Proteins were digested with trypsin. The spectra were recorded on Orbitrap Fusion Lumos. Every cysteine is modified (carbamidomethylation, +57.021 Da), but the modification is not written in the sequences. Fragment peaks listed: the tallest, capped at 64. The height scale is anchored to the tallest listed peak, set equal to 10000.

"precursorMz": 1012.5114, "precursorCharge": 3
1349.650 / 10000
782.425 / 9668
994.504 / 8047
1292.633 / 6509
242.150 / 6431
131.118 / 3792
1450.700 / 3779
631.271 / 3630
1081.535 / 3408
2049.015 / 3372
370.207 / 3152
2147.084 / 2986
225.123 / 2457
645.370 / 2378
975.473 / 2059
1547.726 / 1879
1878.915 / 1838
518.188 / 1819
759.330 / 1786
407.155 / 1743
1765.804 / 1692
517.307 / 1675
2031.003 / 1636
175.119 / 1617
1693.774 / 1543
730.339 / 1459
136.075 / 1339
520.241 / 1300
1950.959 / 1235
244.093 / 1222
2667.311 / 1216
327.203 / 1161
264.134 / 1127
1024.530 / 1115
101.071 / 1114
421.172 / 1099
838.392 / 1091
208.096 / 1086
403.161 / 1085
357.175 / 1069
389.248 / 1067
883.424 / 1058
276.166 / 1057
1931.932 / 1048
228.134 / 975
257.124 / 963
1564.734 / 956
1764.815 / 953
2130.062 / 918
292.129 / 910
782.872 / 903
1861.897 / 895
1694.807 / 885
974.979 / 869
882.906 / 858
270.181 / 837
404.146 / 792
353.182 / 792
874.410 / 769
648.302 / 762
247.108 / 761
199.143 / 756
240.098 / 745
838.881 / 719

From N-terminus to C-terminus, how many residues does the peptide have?
27 residues long.

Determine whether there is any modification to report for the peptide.
None.

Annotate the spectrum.
175.119: y1+ +R
276.166: y2+ +T
389.248: y3+ +L
517.307: y4+ +Q
645.370: y5+ +Q
782.425: y6+ +H
994.504: y8+ +PD
1081.535: y9+ +S
1292.633: y11+ +PN
1349.650: y12+ +G
1450.700: y13+ +T
1564.734: y14+ +N
782.872: y14++
1693.774: y15+ +E
1764.815: y16+ +A
882.906: y16++
974.979: y18++ +AL
2147.084: y20+ +VV
242.150: b2+ +LQ
370.207: b3+ +Q
1547.726: y14-NH3+
838.392: y15-H2O++
838.881: y15-NH3++
874.410: y16-NH3++
1931.932: y18-NH3+
2031.003: y19-NH3+
2130.062: y20-NH3+
225.123: b2-NH3+
353.182: b3-NH3+
759.330: b6-NH3+
199.143: internal-VV
228.134: internal-NL
244.093: internal-EN
257.124: internal-QQ
264.134: internal-QY-CO
270.181: internal-VVA
292.129: internal-QY
327.203: internal-NLV
357.175: internal-ENL
403.161: internal-QYE-H2O
407.155: internal-YEN
421.172: internal-QYE
520.241: internal-YENL
101.071: imm. Q
136.075: imm. Y
1765.804: y16+ isotope

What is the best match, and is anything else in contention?
LQQYENLVVALAENTGPNSPDHQQLTR
ID confidence: near certain